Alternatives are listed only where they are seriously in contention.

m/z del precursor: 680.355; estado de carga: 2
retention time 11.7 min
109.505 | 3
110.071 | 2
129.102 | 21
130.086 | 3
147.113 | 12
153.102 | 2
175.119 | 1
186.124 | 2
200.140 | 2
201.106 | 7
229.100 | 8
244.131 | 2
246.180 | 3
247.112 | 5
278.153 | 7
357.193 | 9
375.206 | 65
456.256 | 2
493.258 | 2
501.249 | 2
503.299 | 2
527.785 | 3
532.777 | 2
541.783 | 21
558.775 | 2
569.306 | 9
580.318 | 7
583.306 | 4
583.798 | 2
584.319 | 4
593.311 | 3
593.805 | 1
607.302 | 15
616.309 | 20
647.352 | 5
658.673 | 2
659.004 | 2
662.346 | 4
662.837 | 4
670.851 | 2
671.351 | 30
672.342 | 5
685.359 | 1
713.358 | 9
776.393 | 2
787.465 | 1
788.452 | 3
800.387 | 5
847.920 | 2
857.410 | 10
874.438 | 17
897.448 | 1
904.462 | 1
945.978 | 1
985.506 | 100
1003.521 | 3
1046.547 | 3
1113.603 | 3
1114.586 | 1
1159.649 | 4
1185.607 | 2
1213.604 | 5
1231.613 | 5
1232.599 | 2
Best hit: AERVQESGKPMK
Estimated confidence: 99%
Close rivals: n/a
Modified residues: none; Share of listed intensity explained: 74%; Backbone bonds with an ion: 10 of 11; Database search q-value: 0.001; Measured neutral mass: 1358.695 Da; Order taken from the database: A1-E2
Interpreted peaks: 129.102 y1-H2O+ | 130.086 y1-NH3+ | 147.113 y1+ | 186.124 internal-GK | 201.106 internal-PM-CO | 229.100 internal-PM | 278.153 y2+ | 357.193 b3+ | 375.206 y3+ | 456.256 b4+ | 493.258 b9++ | 503.299 y4+ | 532.777 b10-H2O++ | 541.783 b10++ | 580.318 y10++ | 584.319 b5+ | 607.302 b11++ | 647.352 y6+ | 671.351 precursor-H2O++ | 685.359 a6+ | 713.358 b6+ | 776.393 y7+ | 800.387 b7+ | 857.410 b8+ | 904.462 y8+ | 985.506 b9+ | 1003.521 y9+ | 1185.607 a11+ | 1213.604 b11+

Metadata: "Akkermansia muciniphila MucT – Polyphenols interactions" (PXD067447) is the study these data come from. This sample is of Akkermansia muciniphila ATCC BAA-835 origin. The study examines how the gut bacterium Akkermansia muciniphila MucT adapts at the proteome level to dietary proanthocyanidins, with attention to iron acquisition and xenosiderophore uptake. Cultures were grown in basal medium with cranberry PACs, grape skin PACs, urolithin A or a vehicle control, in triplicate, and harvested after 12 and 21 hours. The sample: strain: MucT (ATCC BAA-835); material: cells; medium: basal medium; treatment: vehicle control; time: 21 h. Proteolysis: trypsin. Fragment spectra were generated by HCD and measured on Orbitrap Exploris 480.